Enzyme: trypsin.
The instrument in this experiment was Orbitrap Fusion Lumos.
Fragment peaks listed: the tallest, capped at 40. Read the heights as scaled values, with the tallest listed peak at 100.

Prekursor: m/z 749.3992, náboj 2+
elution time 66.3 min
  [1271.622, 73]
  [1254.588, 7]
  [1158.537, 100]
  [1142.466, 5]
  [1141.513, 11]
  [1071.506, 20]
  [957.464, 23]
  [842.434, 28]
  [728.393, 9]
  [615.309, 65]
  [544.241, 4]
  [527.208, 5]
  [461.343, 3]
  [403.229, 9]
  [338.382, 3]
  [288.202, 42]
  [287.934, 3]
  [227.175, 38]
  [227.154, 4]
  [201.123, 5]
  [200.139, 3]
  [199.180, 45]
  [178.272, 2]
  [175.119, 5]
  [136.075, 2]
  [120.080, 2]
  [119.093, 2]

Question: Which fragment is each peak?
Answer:
mz,ion
175.119,y(1)
199.180,a(2)
201.123,int. IS
227.175,b(2)
288.202,y(2)
403.229,y(3)
615.309,y(5)
728.393,y(6)
842.434,y(7)
957.464,y(8)
1071.506,y(9)
1141.513,y(10)-NH3
1158.537,y(10)
1254.588,y(11)-NH3
1271.622,y(11)

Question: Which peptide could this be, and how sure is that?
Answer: LIISNDNLPDDIR (0.99)

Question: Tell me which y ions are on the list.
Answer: y1, y2, y3, y5, y6, y7, y8, y9, y10 and y11.

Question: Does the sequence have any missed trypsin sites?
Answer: No, none.

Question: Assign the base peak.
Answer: Ion: y(10). m/z: 1158.537. Corresponds to the last 10 residues (SNDNLPDDIR), charge 1+.